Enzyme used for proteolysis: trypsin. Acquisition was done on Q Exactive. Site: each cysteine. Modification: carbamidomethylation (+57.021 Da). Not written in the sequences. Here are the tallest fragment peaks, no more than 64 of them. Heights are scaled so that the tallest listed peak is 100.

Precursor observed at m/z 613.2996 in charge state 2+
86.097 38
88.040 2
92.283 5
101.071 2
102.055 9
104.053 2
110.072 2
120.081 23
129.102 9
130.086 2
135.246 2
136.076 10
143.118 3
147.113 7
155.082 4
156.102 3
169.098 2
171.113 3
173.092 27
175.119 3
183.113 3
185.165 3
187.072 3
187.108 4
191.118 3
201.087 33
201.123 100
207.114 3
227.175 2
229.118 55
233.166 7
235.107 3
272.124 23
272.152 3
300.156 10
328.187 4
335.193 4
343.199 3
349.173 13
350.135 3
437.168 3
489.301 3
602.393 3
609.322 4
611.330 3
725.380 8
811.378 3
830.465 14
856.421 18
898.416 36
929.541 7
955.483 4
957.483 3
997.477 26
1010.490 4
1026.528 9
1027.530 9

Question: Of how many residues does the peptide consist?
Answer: 11 residues in total.

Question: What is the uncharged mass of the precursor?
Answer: 1224.585 Da, from (m/z − 1.00728) × 2.

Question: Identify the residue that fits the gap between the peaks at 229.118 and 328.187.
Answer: The peaks are 99.069 apart, matching valine (V) with residue mass 99.068.

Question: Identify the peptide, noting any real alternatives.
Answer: DIVSSDFISDK (99%)

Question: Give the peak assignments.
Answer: imm. L/I = 86.097 | a1 = 88.040 | imm. F = 120.081 | y1-H2O = 129.102 | y1-NH3 = 130.086 | y1 = 147.113 | internal VS-H2O = 169.098 | internal VS = 187.108 | a2 = 201.123 | b2 = 229.118 | b3 = 328.187 | y3 = 349.173 | internal SDF = 350.135 | internal SSDF = 437.168 | y5 = 609.322 | y7 = 811.378 | y8 = 898.416 | y9 = 997.477

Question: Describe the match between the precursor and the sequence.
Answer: By calculation the m/z is 613.3010, which means an error of -2.2 ppm.